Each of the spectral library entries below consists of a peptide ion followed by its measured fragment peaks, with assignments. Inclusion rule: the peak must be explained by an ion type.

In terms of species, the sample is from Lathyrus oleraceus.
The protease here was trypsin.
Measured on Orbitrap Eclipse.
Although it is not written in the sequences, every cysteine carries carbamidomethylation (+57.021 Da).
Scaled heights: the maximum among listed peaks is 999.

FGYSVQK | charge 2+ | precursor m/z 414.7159
84.044;59 = immonium Q-NH3
84.080;114 = immonium K-NH3
101.071;22 = immonium Q
120.080;999 = immonium F
129.102;134 = y1-H2O+
130.086;63 = y1-NH3+
136.075;210 = immonium Y
147.112;92 = y1+
159.112;37 = internal SV-CO
177.102;57 = a2+
187.107;29 = internal SV
205.097;51 = b2+
228.134;24 = internal VQ
257.160;78 = y2-H2O+
258.145;118 = y2-NH3+
275.171;77 = y2+
290.114;68 = internal GYS-H2O
308.124;54 = internal GYS
374.240;46 = y3+
461.272;94 = y4+
624.336;65 = y5+
681.357;170 = y6+
Confidence: very strong, 99%

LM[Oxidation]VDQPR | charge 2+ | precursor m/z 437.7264
84.044;103 = immonium Q-NH3
86.096;654 = immonium L/I
175.119;168 = y1+
197.129;144 = b2-CH4SO+
255.145;168 = y2-NH3+
261.127;112 = b2+
272.172;165 = y2+
349.185;172 = y6-CH4SO++
381.184;50 = y6++
382.220;64 = y3-H2O+
383.204;75 = y3-NH3+
400.230;525 = y3+
405.727;287 = p-CH4SO++
515.257;407 = y4+
614.325;999 = y5+
697.362;300 = y6-CH4SO+
761.354;230 = y6+
Confidence: very strong, 99%

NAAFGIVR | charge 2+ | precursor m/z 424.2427
86.096;999 = immonium L/I
120.081;131 = immonium F
158.092;242 = a2+
175.119;106 = y1+
186.087;152 = b2+
257.124;81 = b3+
257.161;63 = y2-NH3+
444.293;293 = y4+
591.360;359 = y5+
662.397;362 = y6+
Confidence: very strong, 99%

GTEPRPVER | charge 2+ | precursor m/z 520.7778
84.044;35 = immonium E-H2O
102.055;64 = immonium E
112.087;18 = immonium R-NH3
131.081;42 = a2+
141.066;80 = b2-H2O+
158.092;23 = y1-NH3+
159.076;30 = b2+
175.119;310 = y1+
254.162;29 = internal PR
270.109;53 = b3-H2O+
304.162;16 = y2+
368.709;166 = y6-NH3++
377.223;999 = y6++
441.742;16 = y7++
483.259;22 = y4-NH3+
500.284;180 = y4+
511.774;178 = p-H2O++
512.266;84 = p-NH3++
541.274;41 = b5+
579.326;54 = internal PRPVE
639.358;21 = y5-NH3+
709.399;19 = a7+
736.411;281 = y6-NH3+
737.397;31 = b7+
838.442;56 = a8+
865.453;44 = y7-NH3+
866.436;177 = b8+
Confidence: very strong, 99%

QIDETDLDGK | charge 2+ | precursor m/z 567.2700
84.044;69 = immonium E-H2O
84.081;48 = immonium K-NH3
86.096;44 = immonium L/I
129.102;133 = y1-H2O+
147.113;72 = y1+
186.124;58 = y2-H2O+
204.134;500 = y2+
214.155;400 = a2+
217.082;99 = internal TD
224.140;99 = b2-H2O+
225.124;102 = b2-NH3+
242.150;44 = b2+
245.077;223 = internal DE
319.162;297 = y3+
339.167;82 = b3-H2O+
340.151;143 = b3-NH3+
346.125;46 = internal DET
432.246;231 = y4+
437.694;88 = y8-H2O++
445.194;44 = internal TDLD
461.153;65 = internal DETD
468.211;49 = b4-H2O+
547.274;254 = y5+
558.266;999 = p-H2O++
630.311;47 = y6-H2O+
648.321;553 = y6+
684.285;207 = b6-H2O+
759.353;124 = y7-H2O+
777.363;199 = y7+
797.368;50 = b7-H2O+
874.380;88 = y8-H2O+
892.389;713 = y8+
912.396;202 = b8-H2O+
1005.472;53 = y9+
Confidence: very strong, 99%

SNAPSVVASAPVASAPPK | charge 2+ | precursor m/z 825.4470
167.081;48 = internal PS-H2O
185.092;71 = internal PS
202.082;226 = b2+
244.166;58 = y2+
266.150;181 = internal APP
273.119;139 = b3+
284.161;171 = internal PSV
323.208;41 = y3-H2O+
341.219;746 = y3+
355.196;47 = internal APSV
383.229;140 = internal PSVV
412.256;81 = y4+
454.266;98 = internal PSVVA
499.290;63 = y5+
523.288;54 = internal PVASAP
538.262;102 = b6-H2O+
539.247;62 = b6-NH3+
556.273;93 = b6+
570.325;54 = y6+
637.331;86 = b7-H2O+
638.318;40 = b7-NH3+
655.341;103 = b7+
689.391;212 = y15++
724.911;44 = y16++
766.446;490 = y8+
837.482;230 = y9+
924.514;569 = y10+
995.550;999 = y11+
1094.618;799 = y12+
1193.687;135 = y13+
1280.718;136 = y14+
1377.771;193 = y15+
Confidence: very strong, 99%